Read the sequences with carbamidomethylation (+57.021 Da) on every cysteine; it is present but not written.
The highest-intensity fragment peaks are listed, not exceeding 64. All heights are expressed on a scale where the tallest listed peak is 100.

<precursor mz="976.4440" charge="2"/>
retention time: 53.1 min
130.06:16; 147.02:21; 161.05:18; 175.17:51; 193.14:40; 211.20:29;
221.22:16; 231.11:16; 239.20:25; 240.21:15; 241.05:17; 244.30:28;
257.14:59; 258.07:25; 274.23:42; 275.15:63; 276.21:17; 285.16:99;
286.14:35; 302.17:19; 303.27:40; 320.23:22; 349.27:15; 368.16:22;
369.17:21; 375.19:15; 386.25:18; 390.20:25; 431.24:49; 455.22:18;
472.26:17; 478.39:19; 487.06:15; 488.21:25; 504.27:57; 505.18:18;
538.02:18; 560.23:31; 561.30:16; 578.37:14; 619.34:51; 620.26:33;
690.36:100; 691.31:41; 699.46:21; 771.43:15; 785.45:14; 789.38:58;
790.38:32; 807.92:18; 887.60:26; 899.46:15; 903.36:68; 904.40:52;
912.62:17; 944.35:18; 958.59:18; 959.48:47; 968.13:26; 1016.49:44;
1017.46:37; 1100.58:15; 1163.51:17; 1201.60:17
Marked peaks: y1+ 175.17, y3+ 303.27, y4+ 390.20, y5+ 504.27, y6+ 619.34, y7+ 690.36, y9+ 903.36, y10+ 1016.49, b3+ 431.24, b4+ 560.23, a2+ 275.15, b2-H2O+ or y3-H2O+ 285.16, b6-H2O+ or y8-H2O+ 771.43, y8+ or b6+ 789.38, b9+ or y11+ 1163.51, y5+ 13C 505.18, y7+ 13C 691.31
Candidates: {"[Acetyl]-M[Oxidation]IQEQTM[Oxidation]LNVADNSGAR": "secure"}
Calculated mass: 1950.8775 Da
Explained intensity: 43%
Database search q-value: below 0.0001
Measured neutral mass: 1950.873 Da
Order not shown by the fragments: M1-Q3, Q5-M7, N9-V10, G15-A16

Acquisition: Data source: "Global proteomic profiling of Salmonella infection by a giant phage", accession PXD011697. The sample analysed here came from Salmonella phage SPN3US. Experimental condition: material: cells; medium: M9CA medium with glucose. The sample was digested using trypsin. The instrument in this experiment was Orbitrap Fusion Lumos. Low-resolution MS/MS; allow 0.5 m/z on fragment masses.